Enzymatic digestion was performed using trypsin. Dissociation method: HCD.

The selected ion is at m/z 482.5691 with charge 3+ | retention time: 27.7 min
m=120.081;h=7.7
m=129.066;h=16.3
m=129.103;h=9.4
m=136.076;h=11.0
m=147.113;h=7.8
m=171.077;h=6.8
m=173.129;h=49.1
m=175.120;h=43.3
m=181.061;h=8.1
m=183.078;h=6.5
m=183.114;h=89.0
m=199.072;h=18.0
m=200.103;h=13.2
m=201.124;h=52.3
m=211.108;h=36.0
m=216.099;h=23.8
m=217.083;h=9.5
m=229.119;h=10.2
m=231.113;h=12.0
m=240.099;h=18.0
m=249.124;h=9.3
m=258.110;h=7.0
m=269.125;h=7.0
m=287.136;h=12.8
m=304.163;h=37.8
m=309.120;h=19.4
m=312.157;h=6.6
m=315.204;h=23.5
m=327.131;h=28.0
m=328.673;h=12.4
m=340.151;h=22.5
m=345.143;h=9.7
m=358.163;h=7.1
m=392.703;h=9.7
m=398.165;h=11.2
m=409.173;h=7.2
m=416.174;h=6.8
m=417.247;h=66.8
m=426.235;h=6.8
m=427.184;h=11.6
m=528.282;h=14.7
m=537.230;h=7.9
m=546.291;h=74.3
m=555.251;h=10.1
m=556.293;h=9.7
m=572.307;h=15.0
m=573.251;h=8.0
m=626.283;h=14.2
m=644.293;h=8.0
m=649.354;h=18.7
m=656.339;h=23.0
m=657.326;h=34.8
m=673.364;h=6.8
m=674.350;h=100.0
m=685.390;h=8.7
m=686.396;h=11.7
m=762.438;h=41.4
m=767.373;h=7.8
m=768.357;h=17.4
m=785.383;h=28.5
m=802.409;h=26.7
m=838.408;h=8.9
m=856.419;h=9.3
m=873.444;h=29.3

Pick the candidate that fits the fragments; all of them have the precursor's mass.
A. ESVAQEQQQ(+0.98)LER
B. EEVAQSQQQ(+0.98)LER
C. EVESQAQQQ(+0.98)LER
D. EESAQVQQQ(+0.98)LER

It's C: EVESQAQQQ(+0.98)LER.

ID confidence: confident, 98%
Fragment ions:
175.120  y1 +R
304.163  y2 +E
417.247  y3 +L
546.291  y4 +Q(+0.98)
674.350  y5 +Q
802.409  y6 +Q
873.444  y7 +A
229.119  b2 +EV
358.163  b3 +E
573.251  b5 +SQ
644.293  b6 +A
287.136  y2-NH3
528.282  y4-H2O
656.339  y5-H2O
657.326  y5-NH3
328.673  y5-H2O++
785.383  y6-NH3
392.703  y6-H2O++
856.419  y7-NH3
211.108  b2-H2O
340.151  b3-H2O
427.184  b4-H2O
626.283  b6-H2O
201.124  a2
199.072  int ES-H2O
200.103  int QA
216.099  int SQ
217.083  int ES
258.110  int QQ(+0.98)
327.131  int ESQ-H2O
345.143  int ESQ